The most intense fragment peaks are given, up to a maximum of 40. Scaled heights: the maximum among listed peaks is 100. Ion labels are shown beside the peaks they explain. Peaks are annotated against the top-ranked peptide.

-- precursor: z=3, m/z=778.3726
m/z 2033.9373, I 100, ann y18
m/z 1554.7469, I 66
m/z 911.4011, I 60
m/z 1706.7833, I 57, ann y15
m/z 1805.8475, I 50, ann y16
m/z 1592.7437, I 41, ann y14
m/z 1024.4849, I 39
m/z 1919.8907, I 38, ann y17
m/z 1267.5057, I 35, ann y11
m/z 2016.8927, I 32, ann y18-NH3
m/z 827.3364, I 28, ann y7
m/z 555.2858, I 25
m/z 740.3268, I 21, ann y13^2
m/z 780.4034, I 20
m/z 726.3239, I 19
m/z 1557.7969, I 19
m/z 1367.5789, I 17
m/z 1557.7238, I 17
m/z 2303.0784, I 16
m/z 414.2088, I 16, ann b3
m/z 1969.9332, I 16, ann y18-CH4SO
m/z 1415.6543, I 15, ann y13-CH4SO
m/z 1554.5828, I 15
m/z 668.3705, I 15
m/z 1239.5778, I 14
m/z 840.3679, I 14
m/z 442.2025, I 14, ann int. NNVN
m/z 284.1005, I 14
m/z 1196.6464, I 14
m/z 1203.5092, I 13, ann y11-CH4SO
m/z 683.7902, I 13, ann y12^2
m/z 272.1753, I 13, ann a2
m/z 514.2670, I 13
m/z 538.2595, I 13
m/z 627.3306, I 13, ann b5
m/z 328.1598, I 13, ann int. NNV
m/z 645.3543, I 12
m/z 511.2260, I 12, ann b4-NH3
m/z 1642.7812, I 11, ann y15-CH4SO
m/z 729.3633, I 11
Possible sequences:
1. LWNNVNLIVTSDHGM(ox)TQC(cam)SK 90%
Modifications: oxidation on M15 and carbamidomethylation on C18 | Elemental formula: C98H157N29O33S2 | Monoisotopic mass: 2332.0940 Da | Precursor mass error: +0.8 ppm | Matched intensity: 56% | Bond coverage: 9 of 19 | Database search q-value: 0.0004 | Residues the ladder does not order: L1-W2, T10-H13, G14-K20

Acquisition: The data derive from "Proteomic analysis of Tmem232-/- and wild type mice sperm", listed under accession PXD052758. Species of origin: Mus musculus. Sample details: material: sperm from caudal epididymis; time: 8 weeks old; multiplexed genotypes: Tmem232 knockout and wild type. The sample was digested using trypsin. MS used: timsTOF Pro. Fragment m/z values are singly charged equivalents where a charge could be assigned, and as recorded otherwise.